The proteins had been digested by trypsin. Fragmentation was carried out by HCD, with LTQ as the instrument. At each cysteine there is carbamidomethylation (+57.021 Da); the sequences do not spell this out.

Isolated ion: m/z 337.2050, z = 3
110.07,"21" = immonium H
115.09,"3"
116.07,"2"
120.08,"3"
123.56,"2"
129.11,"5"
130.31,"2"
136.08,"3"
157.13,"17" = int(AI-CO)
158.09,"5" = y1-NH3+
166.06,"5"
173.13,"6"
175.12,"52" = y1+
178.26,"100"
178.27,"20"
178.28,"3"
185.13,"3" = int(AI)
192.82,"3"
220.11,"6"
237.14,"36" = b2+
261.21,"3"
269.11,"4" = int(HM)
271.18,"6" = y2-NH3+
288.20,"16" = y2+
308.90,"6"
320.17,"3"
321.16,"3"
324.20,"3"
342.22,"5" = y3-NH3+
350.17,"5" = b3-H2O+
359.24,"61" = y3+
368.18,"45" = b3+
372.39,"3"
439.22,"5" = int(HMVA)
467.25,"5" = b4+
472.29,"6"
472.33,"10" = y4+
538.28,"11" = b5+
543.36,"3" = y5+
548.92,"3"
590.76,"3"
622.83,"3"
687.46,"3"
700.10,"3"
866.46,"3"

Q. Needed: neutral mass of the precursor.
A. 1008.593 Da, the result of (m/z minus 1.00728) times 3.

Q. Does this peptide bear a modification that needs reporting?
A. The answer is no.

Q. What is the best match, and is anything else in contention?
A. VHMVAIALR
Estimated probability: 0.99
Not ruled out: -

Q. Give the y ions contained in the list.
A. y1, y2, y3, y4 and y5.